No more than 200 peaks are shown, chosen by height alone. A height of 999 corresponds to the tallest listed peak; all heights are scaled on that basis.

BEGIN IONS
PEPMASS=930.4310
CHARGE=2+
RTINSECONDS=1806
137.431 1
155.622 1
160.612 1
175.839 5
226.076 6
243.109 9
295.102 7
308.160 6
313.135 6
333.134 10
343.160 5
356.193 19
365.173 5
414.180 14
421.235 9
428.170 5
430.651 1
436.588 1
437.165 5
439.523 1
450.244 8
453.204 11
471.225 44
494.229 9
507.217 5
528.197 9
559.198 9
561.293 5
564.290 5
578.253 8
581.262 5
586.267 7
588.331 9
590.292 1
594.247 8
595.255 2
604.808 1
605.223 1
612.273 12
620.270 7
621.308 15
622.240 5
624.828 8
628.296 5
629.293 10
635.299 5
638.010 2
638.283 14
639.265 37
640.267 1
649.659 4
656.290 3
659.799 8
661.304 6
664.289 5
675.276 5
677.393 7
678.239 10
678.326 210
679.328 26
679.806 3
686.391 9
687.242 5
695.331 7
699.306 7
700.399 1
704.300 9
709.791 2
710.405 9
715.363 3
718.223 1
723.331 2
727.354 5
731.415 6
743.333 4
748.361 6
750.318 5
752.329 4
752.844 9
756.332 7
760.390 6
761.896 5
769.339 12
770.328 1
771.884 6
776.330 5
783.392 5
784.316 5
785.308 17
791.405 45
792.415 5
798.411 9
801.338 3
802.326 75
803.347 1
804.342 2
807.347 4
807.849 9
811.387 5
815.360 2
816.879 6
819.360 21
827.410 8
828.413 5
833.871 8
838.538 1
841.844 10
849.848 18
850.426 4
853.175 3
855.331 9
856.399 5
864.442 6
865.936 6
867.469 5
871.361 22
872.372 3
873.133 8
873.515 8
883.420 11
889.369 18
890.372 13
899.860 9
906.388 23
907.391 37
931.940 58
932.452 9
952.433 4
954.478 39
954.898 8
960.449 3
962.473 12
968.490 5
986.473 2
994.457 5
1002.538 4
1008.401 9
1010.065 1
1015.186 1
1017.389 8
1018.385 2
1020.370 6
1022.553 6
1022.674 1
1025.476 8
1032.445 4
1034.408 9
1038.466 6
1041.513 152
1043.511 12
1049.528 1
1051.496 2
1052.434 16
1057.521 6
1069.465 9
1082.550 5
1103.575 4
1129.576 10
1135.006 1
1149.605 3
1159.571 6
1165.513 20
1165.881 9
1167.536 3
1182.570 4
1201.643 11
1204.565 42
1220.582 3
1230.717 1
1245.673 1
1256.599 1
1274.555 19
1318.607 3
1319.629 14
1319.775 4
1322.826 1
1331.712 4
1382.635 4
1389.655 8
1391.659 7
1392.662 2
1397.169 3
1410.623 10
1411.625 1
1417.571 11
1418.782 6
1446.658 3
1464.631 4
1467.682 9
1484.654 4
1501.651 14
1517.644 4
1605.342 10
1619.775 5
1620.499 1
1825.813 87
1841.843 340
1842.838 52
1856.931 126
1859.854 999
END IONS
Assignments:
450.244	y4
564.290	y5
621.308	y6
678.326	y7
791.405	y8
954.478	y9
1041.513	y10
1204.565	y11
1318.607	y12
659.799	y12²⁺
1389.655	y13
695.331	y13²⁺
752.844	y14²⁺
243.109	b2
356.193	b3
471.225	b4
656.290	b6
819.360	b7
906.388	b8
1069.465	b9
1410.623	b13
661.304	y7-NH3
453.204	b4-H2O
638.283	b6-H2O
639.265	b6-NH3
801.338	b7-H2O
802.326	b7-NH3
889.369	b8-NH3
1052.434	b9-NH3
1165.513	b10-NH3
1464.631	b14-NH3
1382.635	a13
1859.854	parent
343.160	int(NLD)
640.267	b6-NH3 M+1
679.328	y7 M+1
792.415	y8 M+1
890.372	b8-NH3 M+1
1411.625	b13 M+1
Potential peptides:
  QNLDANYSYLGGNAFGR: near certain
Chemical formula: C81H118N24O27; Calculated mass: 1858.8598 Da; Precursor mass error: -6.7 ppm; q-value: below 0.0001; Source protein: V-type proton ATPase subunit C (PDIGIT_LOCUS7317, A0A9W4UE56); Protein positions: 338-354; Neutral mass: 1858.847 Da

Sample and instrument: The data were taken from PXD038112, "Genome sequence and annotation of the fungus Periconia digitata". The sample is from Periconia digitata. Sample details: strain: Y3 (CNCM I-4278); material: mycelium. The proteins had been digested by trypsin. MS instrument: timsTOF Pro.